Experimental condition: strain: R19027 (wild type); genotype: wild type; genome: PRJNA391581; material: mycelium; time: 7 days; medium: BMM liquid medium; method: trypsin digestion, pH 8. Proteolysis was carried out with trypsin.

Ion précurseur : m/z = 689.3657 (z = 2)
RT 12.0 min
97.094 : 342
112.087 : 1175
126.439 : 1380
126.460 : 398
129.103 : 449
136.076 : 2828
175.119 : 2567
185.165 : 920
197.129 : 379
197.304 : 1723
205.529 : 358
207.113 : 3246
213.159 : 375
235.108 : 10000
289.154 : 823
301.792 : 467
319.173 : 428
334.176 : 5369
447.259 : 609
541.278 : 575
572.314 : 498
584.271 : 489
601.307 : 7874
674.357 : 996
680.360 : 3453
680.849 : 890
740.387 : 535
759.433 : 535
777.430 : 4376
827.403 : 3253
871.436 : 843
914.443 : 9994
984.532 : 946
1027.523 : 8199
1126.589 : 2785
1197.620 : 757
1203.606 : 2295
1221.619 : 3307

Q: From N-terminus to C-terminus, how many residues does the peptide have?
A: 13 amino acid residues.

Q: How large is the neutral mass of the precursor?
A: It is 1376.717 Da, since (m/z − 1.00728) × 2 gives that value.

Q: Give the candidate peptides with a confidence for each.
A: YAVISSRPGQSGR
Reliability: 99%

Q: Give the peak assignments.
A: 175.12 y1; 319.17 y3; 601.31 y6; 572.31 y11²⁺; 235.11 b2; 334.18 b3; 447.26 b4; 777.43 b7; 1203.61 b12; 584.27 y6-NH3; 740.39 y7-NH3; 827.40 y8-NH3; 914.44 y9-NH3; 1027.52 y10-NH3; 1126.59 y11-NH3; 1197.62 y12-NH3; 207.11 a2; 680.36 precursor-H2O²⁺; 680.85 precursor-NH3²⁺; 185.17 internal VI-CO; 213.16 internal VI; 112.09 Imm-R-NH3; 136.08 Imm-Y

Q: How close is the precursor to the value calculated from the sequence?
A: +0.6 ppm, based on a calculated m/z of 689.3653.

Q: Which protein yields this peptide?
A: 40S ribosomal protein S8 (SMACR_06264, A0A8S8ZEW7), residues 170 to 182.